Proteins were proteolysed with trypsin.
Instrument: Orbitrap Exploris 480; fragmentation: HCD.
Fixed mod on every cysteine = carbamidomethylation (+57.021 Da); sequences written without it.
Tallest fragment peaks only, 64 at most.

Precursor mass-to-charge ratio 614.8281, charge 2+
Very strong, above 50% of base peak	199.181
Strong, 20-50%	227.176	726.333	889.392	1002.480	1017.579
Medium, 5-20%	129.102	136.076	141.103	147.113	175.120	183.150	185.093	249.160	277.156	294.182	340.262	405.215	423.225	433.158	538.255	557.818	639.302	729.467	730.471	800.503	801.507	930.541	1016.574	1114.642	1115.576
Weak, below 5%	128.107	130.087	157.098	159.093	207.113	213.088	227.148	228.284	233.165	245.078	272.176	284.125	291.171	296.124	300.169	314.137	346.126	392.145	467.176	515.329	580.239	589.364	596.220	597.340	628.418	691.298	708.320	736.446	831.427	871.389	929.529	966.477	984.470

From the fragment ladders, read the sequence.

The neutral mass is 1227.642 Da for the 2+ precursor at m/z 614.8281.

y ladder, starting at 19.018 for water plus a proton, read from the C-terminus:
y1 147.113: +128.095 = K
y2 294.182: +147.069 = F
y3 423.225: +129.043 = E
y4 538.255: +115.030 = D
y5 639.302: +101.047 = T
y6 726.333: +87.031 = S
y7 889.392: +163.059 = Y
y8 1002.480: +113.088 = L/I
y9 1115.576: +113.096 = L/I
Difference between MH+ and the last y ion: 113.07 = L/I

b ladder from the N-terminus, baseline proton = 1.007:
b2 227.176: +226.169 = possibly L/I + L/I
b3 340.262: +113.086 = L/I

The match is the peptide LILYSTDEFK. Its calculated mass is 1227.639 Da. Caveat: nothing in these steps tells L from I.

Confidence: high
Marked peaks:
- 199.18: a2
- 227.18: b2
- 1002.48: y8
- 889.39: y7
- 726.33: y6
- 136.08: imm Y
- 294.18: y2
- 639.30: y5
- 147.11: y1
- 129.10: y1-H2O
- 538.26: y4
- 433.16: internal STDE
- 423.23: y3
- 340.26: b3
- 405.22: y3-H2O
- 1115.58: y9
- 277.16: y2-NH3
- 130.09: y1-NH3
- 984.47: y8-H2O
- 346.13: internal TDE
- 708.32: y6-H2O
- 245.08: internal DE
- 871.39: y7-H2O
- 392.15: internal DEF
- 467.18: internal YSTD
Another precursor seems to contribute: IPSEATLINIR (2+, m/z 613.86): y1 175.12, y4 515.33, y5 628.42, y6 729.47, y7 800.50, y9 1016.57